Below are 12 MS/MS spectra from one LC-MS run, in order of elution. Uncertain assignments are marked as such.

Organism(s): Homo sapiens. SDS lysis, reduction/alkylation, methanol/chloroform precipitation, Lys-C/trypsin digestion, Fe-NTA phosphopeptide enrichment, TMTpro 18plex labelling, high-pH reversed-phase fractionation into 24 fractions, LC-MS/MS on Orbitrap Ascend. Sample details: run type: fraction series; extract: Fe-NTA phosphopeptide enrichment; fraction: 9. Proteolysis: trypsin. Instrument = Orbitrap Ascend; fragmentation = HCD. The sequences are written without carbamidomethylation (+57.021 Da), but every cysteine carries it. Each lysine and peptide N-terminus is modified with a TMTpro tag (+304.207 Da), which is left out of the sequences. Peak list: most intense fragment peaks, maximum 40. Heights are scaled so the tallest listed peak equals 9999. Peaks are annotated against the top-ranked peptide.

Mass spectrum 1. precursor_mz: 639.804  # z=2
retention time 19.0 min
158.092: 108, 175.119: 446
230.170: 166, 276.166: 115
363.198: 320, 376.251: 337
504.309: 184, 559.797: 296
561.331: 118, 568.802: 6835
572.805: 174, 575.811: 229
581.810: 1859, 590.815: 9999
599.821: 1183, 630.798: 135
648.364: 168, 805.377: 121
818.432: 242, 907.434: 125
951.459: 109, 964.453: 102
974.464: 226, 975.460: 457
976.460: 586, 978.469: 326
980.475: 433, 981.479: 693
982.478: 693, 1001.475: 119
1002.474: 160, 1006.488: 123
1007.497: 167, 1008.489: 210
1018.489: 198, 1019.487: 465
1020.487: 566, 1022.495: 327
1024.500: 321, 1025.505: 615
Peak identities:
| m/z | ion |
|---|---|
| 175.12 | y1 |
| 276.17 | y2 |
| 363.20 | y3 |
| 376.25 | b1 |
| 504.31 | b2 |
| 561.33 | b3 |
| 648.36 | b4 |
| 158.09 | y1-NH3 |
| 805.38 | y8-H3PO4 |
| 818.43 | b6-H3PO4 |
| 590.82 | precursor-H3PO4++ |
| 630.80 | precursor-H2O++ |
Best match: AQGSTS(+79.97)STR
How sure: 60%
Could also be: AQGST(+79.97)SSTR (confidence 35%)
Protein match: Tyrosine-protein phosphatase non-receptor type substrate 1 (SIRPA, P78324) | Protein positions: 401-409 | Neutral mass: 1277.593 Da

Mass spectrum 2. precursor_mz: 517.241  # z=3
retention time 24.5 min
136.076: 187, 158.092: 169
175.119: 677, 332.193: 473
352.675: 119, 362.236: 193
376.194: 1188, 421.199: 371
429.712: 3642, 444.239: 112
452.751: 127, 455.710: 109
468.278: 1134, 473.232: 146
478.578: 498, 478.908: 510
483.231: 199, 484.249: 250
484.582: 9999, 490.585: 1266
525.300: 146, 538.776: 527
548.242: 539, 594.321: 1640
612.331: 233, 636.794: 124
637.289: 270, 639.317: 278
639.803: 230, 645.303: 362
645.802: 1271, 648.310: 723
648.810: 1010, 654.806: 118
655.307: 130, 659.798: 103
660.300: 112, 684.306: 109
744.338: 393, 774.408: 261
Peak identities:
| m/z | ion |
|---|---|
| 175.12 | y1 |
| 376.19 | y3 |
| 548.24 | y5 |
| 352.68 | y6++ |
| 429.71 | y8++ |
| 362.24 | b1 |
| 525.30 | b2 |
| 158.09 | y1-NH3 |
| 744.34 | y7-NH3 |
| 421.20 | y8-NH3++ |
| 594.32 | b3-H3PO4 |
| 452.75 | b6-H3PO4++ |
| 538.78 | b8-H3PO4++ |
| 639.32 | b10-H3PO4++ |
| 484.58 | precursor-H3PO4+++ |
| 483.23 | internal PGRGD |
| 136.08 | imm(Y) |
Best match: GYS(+79.97)PGRGDSNR
How sure: 99%
Protein match: BCLAF1 and THRAP3 family member 3 (BCLAF3, A2AJT9) | Protein positions: 98-108 | Neutral mass: 1548.701 Da

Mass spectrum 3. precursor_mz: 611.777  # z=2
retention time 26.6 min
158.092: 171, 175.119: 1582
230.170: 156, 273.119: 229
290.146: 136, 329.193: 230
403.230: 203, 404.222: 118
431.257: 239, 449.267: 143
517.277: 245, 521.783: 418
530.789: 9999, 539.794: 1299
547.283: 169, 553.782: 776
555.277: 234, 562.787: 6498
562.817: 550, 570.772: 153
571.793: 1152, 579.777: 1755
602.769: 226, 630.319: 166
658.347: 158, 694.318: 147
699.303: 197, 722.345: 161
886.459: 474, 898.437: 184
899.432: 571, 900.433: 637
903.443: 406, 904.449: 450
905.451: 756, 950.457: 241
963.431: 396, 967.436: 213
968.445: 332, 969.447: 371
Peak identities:
| m/z | ion |
|---|---|
| 175.12 | y1 |
| 290.15 | y2 |
| 403.23 | y3 |
| 547.28 | y5 |
| 694.32 | y6 |
| 158.09 | y1-NH3 |
| 273.12 | y2-NH3 |
| 630.32 | y6-CH4SO |
| 431.26 | b2-H3PO4 |
| 722.35 | b5-H3PO4 |
| 950.46 | b7-H3PO4 |
| 562.79 | precursor-H3PO4++ |
| 579.78 | precursor-CH4SO++ |
| 602.77 | precursor-H2O++ |
Best match: GS(+79.97)M(+15.99)GSLDR
How sure: 95%
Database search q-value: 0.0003 | Protein match: Splicing regulator ARVCF (ARVCF, O00192) | Protein positions: 331-338 | Neutral mass: 1221.539 Da

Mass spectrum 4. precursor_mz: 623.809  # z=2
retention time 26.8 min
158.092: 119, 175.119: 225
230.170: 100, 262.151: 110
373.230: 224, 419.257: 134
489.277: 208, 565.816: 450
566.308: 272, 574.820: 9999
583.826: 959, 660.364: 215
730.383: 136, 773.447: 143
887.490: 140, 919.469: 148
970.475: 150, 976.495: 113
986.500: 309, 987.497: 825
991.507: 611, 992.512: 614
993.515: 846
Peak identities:
| m/z | ion |
|---|---|
| 175.12 | y1 |
| 262.15 | y2 |
| 489.28 | y4 |
| 419.26 | b1 |
| 158.09 | y1-NH3 |
| 730.38 | y7-H3PO4 |
| 660.36 | b4-H3PO4 |
| 773.45 | b5-H3PO4 |
| 887.49 | b6-H3PO4 |
| 574.82 | precursor-H3PO4++ |
Best match: NTAS(+79.97)LNSR
How sure: 60%
Could also be: NT(+79.97)ASLNSR (confidence 35%)
Protein match: Krev interaction trapped protein 1 (KRIT1, O00522) | Protein positions: 19-26 | Neutral mass: 1245.603 Da

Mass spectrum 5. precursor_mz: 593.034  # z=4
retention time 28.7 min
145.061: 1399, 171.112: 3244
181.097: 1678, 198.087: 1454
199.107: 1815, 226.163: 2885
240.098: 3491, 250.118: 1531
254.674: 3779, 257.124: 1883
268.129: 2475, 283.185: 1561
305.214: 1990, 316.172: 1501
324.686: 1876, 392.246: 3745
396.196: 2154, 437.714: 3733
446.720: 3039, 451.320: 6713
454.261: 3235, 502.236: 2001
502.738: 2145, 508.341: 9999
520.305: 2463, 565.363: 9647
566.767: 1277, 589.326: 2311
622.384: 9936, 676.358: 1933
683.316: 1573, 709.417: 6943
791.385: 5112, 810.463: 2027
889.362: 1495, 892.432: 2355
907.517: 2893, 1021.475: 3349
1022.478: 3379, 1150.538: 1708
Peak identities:
| m/z | ion |
|---|---|
| 451.32 | y1 |
| 226.16 | y1++ |
| 508.34 | y2 |
| 254.67 | y2++ |
| 565.36 | y3 |
| 283.19 | y3++ |
| 622.38 | y4 |
| 709.42 | y5 |
| 810.46 | y6 |
| 907.52 | y7 |
| 454.26 | y7++ |
| 392.25 | b1 |
| 520.31 | b2 |
| 889.36 | b5 |
| 589.33 | b3-H3PO4 |
| 676.36 | b4-H3PO4 |
| 791.39 | b5-H3PO4 |
| 892.43 | b6-H3PO4 |
| 1021.48 | b7-H3PO4 |
| 145.06 | internal SG |
| 171.11 | internal PT-CO |
| 181.10 | internal PT-H2O |
| 199.11 | internal PT |
| 257.12 | internal QQ |
| 305.21 | intact tag |
| 1022.48 | b7-H3PO4 M+1 |
Best match: SQS(+79.97)SDTEQQSPTSGGGK
How sure: 90%
Could also be: SQSS(+79.97)DTEQQSPTSGGGK (confidence 10%)
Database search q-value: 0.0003 | Protein match: Eukaryotic translation initiation factor 4B (EIF4B, P23588) | Protein positions: 495-511 | Neutral mass: 2368.107 Da

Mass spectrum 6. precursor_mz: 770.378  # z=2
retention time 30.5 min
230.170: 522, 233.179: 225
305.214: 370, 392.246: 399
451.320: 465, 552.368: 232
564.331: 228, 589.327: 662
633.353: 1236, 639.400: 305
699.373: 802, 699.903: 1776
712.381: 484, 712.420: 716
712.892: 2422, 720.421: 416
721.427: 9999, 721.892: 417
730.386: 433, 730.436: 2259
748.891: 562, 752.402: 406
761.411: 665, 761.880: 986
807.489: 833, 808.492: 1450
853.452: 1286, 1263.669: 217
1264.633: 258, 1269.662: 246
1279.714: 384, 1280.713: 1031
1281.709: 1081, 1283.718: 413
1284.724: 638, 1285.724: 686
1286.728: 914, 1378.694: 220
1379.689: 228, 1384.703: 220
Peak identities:
| m/z | ion |
|---|---|
| 699.37 | y7 |
| 853.45 | y9 |
| 589.33 | b3-H3PO4 |
| 305.21 | intact tag |
Best match: NTS(+79.97)PGPVSSPGR
How sure: 55%
Neutral mass: 1538.741 Da

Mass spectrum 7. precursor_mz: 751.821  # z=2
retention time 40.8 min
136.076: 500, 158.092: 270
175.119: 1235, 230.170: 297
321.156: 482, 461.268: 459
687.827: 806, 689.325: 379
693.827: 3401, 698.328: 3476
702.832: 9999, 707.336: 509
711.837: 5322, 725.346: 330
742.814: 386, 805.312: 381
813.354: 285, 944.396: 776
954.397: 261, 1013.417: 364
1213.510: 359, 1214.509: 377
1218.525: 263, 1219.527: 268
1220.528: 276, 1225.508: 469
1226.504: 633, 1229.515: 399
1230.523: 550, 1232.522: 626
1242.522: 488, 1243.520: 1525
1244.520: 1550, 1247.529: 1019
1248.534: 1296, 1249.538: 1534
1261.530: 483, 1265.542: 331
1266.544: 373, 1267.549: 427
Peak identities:
| m/z | ion |
|---|---|
| 175.12 | y1 |
| 698.33 | y5 |
| 813.35 | y6 |
| 944.40 | y7 |
| 805.31 | b4 |
| 158.09 | y1-NH3 |
| 321.16 | y2-NH3 |
| 1013.42 | y8-H3PO4 |
| 461.27 | b2-H3PO4 |
| 707.34 | b4-H3PO4 |
| 954.40 | b6-H3PO4 |
| 702.83 | precursor-H3PO4++ |
| 742.81 | precursor-H2O++ |
| 136.08 | imm(Y) |
Best match: SS(+79.97)MDSCLYR
How sure: 70%
Could also be: S(+79.97)SMDSCLYR (confidence 25%)
Protein match: Protein TANC2 (TANC2, Q9HCD6) | Protein positions: 219-227 | Neutral mass: 1501.627 Da

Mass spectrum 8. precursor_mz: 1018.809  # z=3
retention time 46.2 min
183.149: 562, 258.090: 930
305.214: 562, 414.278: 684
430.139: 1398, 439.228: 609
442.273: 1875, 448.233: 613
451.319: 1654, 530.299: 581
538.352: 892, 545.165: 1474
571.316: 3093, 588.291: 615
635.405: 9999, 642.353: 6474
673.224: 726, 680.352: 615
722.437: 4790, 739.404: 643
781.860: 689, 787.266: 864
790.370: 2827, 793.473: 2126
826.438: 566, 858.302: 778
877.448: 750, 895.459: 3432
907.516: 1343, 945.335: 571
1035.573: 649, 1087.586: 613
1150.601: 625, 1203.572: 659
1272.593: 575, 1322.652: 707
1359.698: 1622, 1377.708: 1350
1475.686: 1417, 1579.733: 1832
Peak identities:
| m/z | ion |
|---|---|
| 451.32 | y1 |
| 538.35 | y2 |
| 635.41 | y3 |
| 722.44 | y4 |
| 793.47 | y5 |
| 907.52 | y6 |
| 1035.57 | y7 |
| 1150.60 | y8 |
| 1322.65 | y10 |
| 1579.73 | y12 |
| 790.37 | y12++ |
| 442.27 | b1 |
| 571.32 | b2 |
| 642.35 | b3 |
| 739.40 | b4 |
| 826.44 | b5 |
| 1203.57 | b8 |
| 1475.69 | b11 |
| 781.86 | y12-NH3++ |
| 895.46 | b6-H3PO4 |
| 448.23 | b6-H3PO4++ |
| 1272.59 | b9-H2O |
| 1377.71 | b11-H3PO4 |
| 414.28 | a1 |
| 258.09 | internal PC |
| 430.14 | internal PCGD |
| 545.17 | internal PCGDD |
| 673.22 | internal PCGDDQ |
| 305.21 | intact tag |
Best match: HEAPSS(+79.97)PISGQPCGDDQNASPSK
How sure: 98%
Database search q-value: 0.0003 | Protein match: Nuclear receptor corepressor 1 (NCOR1, O75376) | Protein positions: 153-175 | Neutral mass: 3053.405 Da

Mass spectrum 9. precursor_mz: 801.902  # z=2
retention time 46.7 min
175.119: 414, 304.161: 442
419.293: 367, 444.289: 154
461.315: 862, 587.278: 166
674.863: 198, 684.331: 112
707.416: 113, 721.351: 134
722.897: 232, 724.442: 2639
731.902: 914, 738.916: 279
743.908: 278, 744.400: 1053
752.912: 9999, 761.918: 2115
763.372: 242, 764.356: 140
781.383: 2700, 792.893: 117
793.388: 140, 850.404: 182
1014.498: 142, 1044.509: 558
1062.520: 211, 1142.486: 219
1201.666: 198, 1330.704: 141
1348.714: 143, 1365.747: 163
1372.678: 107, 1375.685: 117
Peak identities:
| m/z | ion |
|---|---|
| 175.12 | y1 |
| 304.16 | y2 |
| 587.28 | y5 |
| 684.33 | y6 |
| 781.38 | y7 |
| 1142.49 | y10 |
| 461.32 | b1 |
| 763.37 | y7-H2O |
| 764.36 | y7-NH3 |
| 850.40 | y8-H3PO4 |
| 1044.51 | y10-H3PO4 |
| 724.44 | b4-H3PO4 |
| 1201.67 | b9-H3PO4 |
| 1330.70 | b10-H3PO4 |
| 752.91 | precursor-H3PO4++ |
| 792.89 | precursor-H2O++ |
| 793.39 | precursor-NH3++ |
Best match: RPPS(+79.97)PPGPEER
How sure: 99%
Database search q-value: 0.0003 | Protein match: Capping protein-inhibiting regulator of actin dynamics (CRACD, Q6ZU35) | Protein positions: 1014-1024 | Neutral mass: 1601.789 Da

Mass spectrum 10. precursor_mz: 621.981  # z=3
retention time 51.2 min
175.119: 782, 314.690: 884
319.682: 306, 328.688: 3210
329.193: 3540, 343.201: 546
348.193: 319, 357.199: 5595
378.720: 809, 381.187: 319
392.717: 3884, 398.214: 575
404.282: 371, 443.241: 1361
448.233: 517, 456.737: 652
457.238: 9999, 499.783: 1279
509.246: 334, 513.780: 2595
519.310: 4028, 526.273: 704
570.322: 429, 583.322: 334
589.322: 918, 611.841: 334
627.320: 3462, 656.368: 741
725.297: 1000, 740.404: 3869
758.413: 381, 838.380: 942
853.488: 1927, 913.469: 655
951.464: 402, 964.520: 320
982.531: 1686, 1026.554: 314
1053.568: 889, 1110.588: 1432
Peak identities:
| m/z | ion |
|---|---|
| 175.12 | y1 |
| 329.19 | y3 |
| 725.30 | y6 |
| 838.38 | y7 |
| 951.46 | y8 |
| 404.28 | b1 |
| 519.31 | b2 |
| 656.37 | b3 |
| 328.69 | b3++ |
| 357.20 | b4++ |
| 392.72 | b5++ |
| 913.47 | b6 |
| 457.24 | b6++ |
| 1026.55 | b7 |
| 513.78 | b7++ |
| 570.32 | b8++ |
| 398.21 | y4-H3PO4 |
| 526.27 | y5-H3PO4 |
| 627.32 | y6-H3PO4 |
| 740.40 | y7-H3PO4 |
| 853.49 | y8-H3PO4 |
| 982.53 | y9-H3PO4 |
| 1053.57 | y10-H3PO4 |
| 1110.59 | y11-H3PO4 |
| 319.68 | b3-H2O++ |
| 348.19 | b4-H2O++ |
| 448.23 | b6-H2O++ |
| 611.84 | b9-H2O++ |
| 589.32 | precursor-H3PO4+++ |
Best match: VDHGAEIITQS(+79.97)PGR
How sure: 95%
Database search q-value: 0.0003 | Protein match: Microtubule-associated protein 2 (MAP2, P11137) | Protein positions: 1772-1785 | Neutral mass: 1862.921 Da

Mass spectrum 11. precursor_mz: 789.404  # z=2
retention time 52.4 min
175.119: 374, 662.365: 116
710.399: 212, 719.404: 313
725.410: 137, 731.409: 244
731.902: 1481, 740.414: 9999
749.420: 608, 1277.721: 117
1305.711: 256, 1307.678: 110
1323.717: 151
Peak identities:
| m/z | ion |
|---|---|
| 175.12 | y1 |
| 1305.71 | b8-H3PO4 |
| 740.41 | precursor-H3PO4++ |
Best match: S(+79.97)RELYLQER
How sure: 60%
Neutral mass: 1576.793 Da

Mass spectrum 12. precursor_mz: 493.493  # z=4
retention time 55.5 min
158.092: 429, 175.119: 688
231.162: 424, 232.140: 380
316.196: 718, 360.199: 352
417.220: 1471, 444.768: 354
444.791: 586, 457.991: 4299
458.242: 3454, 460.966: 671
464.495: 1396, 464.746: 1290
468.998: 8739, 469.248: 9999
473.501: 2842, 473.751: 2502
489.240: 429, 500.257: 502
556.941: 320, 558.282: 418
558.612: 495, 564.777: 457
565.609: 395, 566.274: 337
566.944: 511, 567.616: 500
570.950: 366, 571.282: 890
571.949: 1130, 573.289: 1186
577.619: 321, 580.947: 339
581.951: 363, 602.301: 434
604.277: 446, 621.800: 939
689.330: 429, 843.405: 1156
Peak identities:
| m/z | ion |
|---|---|
| 175.12 | y1 |
| 232.14 | y2 |
| 360.20 | y3 |
| 417.22 | y4 |
| 602.30 | y6 |
| 689.33 | y7 |
| 500.26 | y10++ |
| 621.80 | y12++ |
| 231.16 | b1++ |
| 843.41 | b4 |
| 564.78 | b6++ |
| 158.09 | y1-NH3 |
| 316.20 | b3-H3PO4++ |
| 469.00 | precursor-H3PO4++++ |
| 489.24 | precursor-NH3++++ |
| 469.25 | precursor-H3PO4++++ M+1 |
Best match: RTS(+79.97)NERPGSGQGQGR
How sure: 75%
Could also be: RT(+79.97)SNERPGSGQGQGR (confidence 25%)
Protein match: Smad nuclear-interacting protein 1 (SNIP1, Q8TAD8) | Protein positions: 151-165 | Neutral mass: 1969.943 Da